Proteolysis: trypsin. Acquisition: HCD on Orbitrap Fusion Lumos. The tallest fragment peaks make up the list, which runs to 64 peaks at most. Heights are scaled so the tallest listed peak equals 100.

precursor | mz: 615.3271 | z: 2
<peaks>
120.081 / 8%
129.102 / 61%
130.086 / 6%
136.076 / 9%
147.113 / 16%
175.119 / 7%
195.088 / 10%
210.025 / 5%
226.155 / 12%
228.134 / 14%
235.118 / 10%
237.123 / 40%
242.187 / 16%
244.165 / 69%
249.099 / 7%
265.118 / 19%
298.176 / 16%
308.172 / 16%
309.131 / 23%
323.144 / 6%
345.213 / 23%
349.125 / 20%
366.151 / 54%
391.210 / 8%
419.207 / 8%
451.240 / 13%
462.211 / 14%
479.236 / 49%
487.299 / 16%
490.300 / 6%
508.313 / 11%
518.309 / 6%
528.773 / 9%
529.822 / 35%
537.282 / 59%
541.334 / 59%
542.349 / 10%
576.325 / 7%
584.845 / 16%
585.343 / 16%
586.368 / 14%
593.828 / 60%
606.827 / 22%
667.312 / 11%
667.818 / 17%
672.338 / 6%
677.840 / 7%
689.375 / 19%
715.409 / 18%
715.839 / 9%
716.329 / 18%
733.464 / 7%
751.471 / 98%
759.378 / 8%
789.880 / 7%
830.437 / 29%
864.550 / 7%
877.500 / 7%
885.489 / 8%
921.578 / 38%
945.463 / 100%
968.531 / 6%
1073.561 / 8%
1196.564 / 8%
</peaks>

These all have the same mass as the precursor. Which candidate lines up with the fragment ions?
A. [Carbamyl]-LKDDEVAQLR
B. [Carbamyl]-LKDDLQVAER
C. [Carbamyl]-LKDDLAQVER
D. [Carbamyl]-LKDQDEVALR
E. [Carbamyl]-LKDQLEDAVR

[Carbamyl]-LKDDEVAQLR, labeled A.

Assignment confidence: 85%
What each peak is:
  945.463 y8
  129.102 a1
  537.282 y9++
  830.437 y7
  715.409 y6
  487.299 y4
  586.368 y5
  528.773 y9-NH3++
  1073.561 y9
  175.119 y1